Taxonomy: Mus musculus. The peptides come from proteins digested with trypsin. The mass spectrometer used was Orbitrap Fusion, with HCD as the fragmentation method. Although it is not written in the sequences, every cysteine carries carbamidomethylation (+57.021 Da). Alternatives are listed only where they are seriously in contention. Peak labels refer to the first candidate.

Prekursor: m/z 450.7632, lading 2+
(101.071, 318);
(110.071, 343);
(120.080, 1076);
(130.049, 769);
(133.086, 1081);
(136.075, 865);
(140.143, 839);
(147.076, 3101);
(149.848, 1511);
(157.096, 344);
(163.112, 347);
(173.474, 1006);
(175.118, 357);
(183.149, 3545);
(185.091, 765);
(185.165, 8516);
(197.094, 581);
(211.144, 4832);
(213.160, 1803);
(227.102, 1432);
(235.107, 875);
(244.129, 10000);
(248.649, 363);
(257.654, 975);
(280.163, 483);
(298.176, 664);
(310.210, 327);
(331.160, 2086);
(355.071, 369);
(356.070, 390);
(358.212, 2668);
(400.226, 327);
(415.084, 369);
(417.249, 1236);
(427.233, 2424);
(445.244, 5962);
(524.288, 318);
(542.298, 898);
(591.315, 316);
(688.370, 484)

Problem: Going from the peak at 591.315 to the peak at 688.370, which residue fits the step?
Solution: Taking the difference yields 97.055, in agreement with proline (P), residue mass 97.053.

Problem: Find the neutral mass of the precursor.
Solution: Using (m/z − 1.00728) × 2, the mass is 899.512 Da.

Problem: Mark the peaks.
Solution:
* 147.076 = y1
* 244.129 = y2
* 331.160 = y3
* 591.315 = y5
* 688.370 = y6
* 213.160 = b2
* 310.210 = b3
* 130.049 = y1-NH3
* 227.102 = y2-NH3
* 185.165 = a2
* 157.096 = int SP-CO
* 183.149 = int IP-CO
* 185.091 = int SP
* 211.144 = int IP
* 235.107 = int FS
* 358.212 = int PLF
* 445.244 = int PLFS
* 542.298 = int PLFSP
* 101.071 = Q immonium
* 120.080 = F immonium

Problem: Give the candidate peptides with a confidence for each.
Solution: VIPLFSPQ
Conf.: 95%

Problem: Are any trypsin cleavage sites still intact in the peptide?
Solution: It has none.

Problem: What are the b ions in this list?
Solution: b2 and b3.

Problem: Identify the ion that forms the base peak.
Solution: The peak at m/z 244.129 belongs to y2, i.e. the last 2 residues (PQ), charge 1+.